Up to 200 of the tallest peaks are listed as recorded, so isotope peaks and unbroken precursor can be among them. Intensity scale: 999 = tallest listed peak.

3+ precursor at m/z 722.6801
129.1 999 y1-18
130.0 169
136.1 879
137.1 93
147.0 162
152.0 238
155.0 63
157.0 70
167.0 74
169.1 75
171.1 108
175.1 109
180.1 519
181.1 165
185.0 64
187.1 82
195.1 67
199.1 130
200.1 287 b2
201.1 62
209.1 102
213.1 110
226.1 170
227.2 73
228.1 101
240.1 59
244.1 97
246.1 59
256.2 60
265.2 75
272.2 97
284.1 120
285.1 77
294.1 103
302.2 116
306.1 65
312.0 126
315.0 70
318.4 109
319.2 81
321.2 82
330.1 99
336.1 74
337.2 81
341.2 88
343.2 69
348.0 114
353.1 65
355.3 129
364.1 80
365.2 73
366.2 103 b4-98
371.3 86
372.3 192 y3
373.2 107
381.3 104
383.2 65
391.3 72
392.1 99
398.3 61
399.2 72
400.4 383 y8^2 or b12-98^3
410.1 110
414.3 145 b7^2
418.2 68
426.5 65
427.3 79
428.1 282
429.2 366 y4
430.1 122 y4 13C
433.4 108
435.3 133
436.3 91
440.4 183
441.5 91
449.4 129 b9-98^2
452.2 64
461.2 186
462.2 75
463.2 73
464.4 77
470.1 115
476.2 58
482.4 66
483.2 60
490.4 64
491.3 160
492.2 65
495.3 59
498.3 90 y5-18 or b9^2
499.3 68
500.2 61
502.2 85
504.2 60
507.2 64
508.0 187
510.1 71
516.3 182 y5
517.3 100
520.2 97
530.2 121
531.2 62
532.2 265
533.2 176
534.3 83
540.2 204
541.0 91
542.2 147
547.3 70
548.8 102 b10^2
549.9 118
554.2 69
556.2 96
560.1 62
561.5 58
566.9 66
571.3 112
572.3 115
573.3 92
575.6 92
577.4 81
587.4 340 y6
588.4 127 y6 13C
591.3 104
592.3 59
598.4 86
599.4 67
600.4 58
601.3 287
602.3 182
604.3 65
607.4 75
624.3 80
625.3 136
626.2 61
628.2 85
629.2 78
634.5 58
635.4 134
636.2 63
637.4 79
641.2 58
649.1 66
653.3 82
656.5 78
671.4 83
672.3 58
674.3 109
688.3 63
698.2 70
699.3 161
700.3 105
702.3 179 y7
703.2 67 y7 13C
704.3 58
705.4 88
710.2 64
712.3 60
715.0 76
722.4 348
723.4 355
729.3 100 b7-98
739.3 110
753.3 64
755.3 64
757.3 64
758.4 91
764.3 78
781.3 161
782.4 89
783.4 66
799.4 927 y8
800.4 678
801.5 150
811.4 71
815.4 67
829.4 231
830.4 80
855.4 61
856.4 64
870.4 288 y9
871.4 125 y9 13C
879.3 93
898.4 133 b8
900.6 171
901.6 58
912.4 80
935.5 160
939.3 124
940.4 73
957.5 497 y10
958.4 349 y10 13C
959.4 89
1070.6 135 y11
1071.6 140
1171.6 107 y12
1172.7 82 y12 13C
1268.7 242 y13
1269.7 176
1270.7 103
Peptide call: AKPS(ph)PEHAPTISAPDASGPQK [confident]
Mods: phosphorylation on S4; Elemental formula: C90H145N26O34P; Calculated mass: 2165.0154 Da; Error: +1.4 ppm; Matched intensity: 26%; Bonds covered: 13 of 20; Order taken from the database: A1-K2, P3-H7, P19-K21

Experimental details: Sample species: Mus musculus. Analysis was carried out on Orbitrap Fusion Lumos. MS2 resolution: low (0.5 m/z tolerance).